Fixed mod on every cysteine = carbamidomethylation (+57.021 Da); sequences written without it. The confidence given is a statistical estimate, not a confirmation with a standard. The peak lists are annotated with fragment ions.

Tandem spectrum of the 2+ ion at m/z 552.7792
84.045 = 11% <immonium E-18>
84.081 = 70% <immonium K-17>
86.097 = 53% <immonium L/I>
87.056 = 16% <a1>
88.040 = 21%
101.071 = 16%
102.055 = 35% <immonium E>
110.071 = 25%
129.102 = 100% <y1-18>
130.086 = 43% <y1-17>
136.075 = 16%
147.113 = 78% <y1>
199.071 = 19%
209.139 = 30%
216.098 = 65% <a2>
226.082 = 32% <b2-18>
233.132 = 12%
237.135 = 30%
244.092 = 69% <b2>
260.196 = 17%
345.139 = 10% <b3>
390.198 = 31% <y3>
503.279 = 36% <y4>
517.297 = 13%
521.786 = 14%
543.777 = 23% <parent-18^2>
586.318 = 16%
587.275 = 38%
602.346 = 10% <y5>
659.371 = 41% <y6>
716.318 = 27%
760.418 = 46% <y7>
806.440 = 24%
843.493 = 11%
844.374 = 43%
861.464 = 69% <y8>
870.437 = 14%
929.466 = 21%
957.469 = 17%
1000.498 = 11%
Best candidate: NETTGVINEK [almost certain, 99%]
Modified residues: none
Formula: C45H77N13O19
Monoisotopic mass: 1103.5459 Da
Intensity explained: 66%
Backbone bonds with an ion: 7 of 9
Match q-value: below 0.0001
Observed mass: 1103.544 Da
Likely co-fragmented peptide: RSDLDEQLK, 2+, precursor 552.29. Ions: y2 260.196, y4 517.297, b5 587.275, b6 716.318, b7 844.374

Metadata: Source species: Nasonia vitripennis. The proteins had been digested by trypsin. Spectrometer: Q Exactive HF.